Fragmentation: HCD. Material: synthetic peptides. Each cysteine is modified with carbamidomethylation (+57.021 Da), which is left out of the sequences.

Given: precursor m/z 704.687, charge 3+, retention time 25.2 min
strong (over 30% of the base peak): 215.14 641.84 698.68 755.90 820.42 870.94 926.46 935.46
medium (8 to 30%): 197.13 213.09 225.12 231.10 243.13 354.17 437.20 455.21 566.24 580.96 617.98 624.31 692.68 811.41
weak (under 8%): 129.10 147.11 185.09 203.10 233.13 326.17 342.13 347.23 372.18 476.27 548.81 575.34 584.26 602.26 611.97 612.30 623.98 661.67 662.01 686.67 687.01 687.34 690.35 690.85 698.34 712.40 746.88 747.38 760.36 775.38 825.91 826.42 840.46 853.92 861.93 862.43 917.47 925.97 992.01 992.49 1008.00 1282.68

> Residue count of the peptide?
Residue count: 18.

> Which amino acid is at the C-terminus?
That is lysine (K).

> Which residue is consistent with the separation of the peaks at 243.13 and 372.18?
A gap of 129.05 fits glutamate (E), residue mass 129.04.

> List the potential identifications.
1. ELETELDGEQKQHVETVK	near certain

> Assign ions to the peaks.
129.10 → y1-H2O+
147.11 → y1+
203.10 → internal ET-CO
213.09 → internal ET-H2O
215.14 → a2+
225.12 → b2-H2O+
231.10 → internal ET
243.13 → b2+
347.23 → y3+
354.17 → b3-H2O+
372.18 → b3+
455.21 → b4-H2O+
476.27 → y4+
548.81 → y9++
575.34 → y5+
580.96 → y15+++
584.26 → b5-H2O+
602.26 → b5+
623.98 → y16+++
624.31 → y16+++ isotope
641.84 → y11++
661.67 → y17+++
662.01 → y17+++ isotope
690.35 → y12-H2O++
690.85 → y12-H2O++ isotope
698.68 → prec-H2O+++
712.40 → y6+
747.38 → y13-NH3++
755.90 → y13++
760.36 → b13-H2O++
811.41 → y14-H2O++
820.42 → y14++
840.46 → y7+
861.93 → y15-H2O++
862.43 → y15-NH3++
870.94 → y15++
926.46 → y16-H2O++
935.46 → y16++
992.01 → y17++
1282.68 → y11+